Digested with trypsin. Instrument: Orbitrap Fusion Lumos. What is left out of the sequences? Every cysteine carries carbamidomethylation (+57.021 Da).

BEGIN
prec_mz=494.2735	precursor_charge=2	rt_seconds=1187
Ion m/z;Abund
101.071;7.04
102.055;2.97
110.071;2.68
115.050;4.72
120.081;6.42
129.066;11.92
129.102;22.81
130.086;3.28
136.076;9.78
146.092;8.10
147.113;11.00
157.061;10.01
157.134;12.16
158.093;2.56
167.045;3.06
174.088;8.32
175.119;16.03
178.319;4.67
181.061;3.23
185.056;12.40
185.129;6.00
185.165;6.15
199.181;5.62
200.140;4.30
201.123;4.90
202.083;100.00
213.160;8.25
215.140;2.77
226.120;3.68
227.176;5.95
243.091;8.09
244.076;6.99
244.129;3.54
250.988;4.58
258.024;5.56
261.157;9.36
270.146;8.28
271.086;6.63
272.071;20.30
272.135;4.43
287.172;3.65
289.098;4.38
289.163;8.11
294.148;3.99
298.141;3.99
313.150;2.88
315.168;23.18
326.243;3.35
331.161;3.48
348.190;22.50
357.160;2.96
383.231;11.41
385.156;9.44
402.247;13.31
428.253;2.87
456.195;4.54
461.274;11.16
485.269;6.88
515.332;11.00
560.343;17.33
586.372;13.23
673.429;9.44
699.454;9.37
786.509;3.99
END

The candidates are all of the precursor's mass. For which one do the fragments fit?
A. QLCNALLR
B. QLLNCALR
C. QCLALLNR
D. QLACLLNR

Answer: C

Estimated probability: 0.99
Identified fragments:
175.119,y1
289.163,y2
402.247,y3
515.332,y4
586.372,y5
699.454,y6
289.098,b2
158.093,y1-NH3
272.135,y2-NH3
271.086,b2-H2O
272.071,b2-NH3
385.156,b3-NH3
456.195,b4-NH3
101.071,a1
485.269,p-H2O++